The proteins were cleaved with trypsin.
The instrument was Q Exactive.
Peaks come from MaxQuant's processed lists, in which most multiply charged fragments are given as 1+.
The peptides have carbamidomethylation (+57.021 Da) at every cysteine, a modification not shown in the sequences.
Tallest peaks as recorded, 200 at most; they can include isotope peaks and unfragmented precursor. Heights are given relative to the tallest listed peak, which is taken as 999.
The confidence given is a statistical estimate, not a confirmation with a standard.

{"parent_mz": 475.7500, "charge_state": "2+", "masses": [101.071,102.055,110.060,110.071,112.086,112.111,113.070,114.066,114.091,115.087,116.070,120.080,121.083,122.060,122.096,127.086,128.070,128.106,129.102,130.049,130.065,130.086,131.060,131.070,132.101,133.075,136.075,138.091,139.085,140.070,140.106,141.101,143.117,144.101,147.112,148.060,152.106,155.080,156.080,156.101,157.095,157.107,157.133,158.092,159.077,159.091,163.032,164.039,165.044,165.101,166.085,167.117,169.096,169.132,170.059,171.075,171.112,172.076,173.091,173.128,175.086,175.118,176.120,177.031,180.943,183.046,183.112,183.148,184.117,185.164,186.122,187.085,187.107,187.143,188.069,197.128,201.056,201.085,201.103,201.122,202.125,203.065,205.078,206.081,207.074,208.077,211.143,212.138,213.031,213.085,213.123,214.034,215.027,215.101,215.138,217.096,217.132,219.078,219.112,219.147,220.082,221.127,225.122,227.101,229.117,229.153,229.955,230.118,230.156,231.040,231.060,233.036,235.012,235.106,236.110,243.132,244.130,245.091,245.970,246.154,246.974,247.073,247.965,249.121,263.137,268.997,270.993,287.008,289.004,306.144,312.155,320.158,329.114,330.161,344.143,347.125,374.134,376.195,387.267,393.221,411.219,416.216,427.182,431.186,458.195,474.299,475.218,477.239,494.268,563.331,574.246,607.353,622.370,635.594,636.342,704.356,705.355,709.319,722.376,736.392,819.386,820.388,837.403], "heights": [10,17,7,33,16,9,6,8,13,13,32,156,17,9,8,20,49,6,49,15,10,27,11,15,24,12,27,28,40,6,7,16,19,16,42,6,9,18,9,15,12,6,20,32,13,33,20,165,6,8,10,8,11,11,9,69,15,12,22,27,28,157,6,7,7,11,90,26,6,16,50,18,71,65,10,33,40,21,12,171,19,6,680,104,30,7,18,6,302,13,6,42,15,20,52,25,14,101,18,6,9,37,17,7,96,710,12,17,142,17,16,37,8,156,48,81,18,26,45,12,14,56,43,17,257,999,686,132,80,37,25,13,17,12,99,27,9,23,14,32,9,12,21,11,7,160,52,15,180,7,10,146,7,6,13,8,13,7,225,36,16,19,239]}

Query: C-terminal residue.
Arginine, symbol R.

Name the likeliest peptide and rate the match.
IDDITFAR, 99%

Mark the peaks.
112.086 (imm(R-NH3)), 120.080 (imm(F)), 121.083 (imm(F) 13C), 157.107 (y1-H2O), 158.092 (y1-NH3), 175.118 (y1), 176.120 (y1 13C), 201.122 (a2), 202.125 (a2 13C), 229.117 (b2), 230.118 (b2 13C), 246.154 (y2), 320.158 (int(TFA)), 344.143 (b3), 376.195 (y3-NH3), 393.221 (y3), 494.268 (y4), 607.353 (y5), 705.355 (y6-NH3), 722.376 (y6), 819.386 (y7-H2O), 837.403 (y7)

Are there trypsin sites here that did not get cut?
No, none.

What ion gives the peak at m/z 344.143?
m/z 344.143 represents b3, namely the first 3 residues (IDD), charge 1+.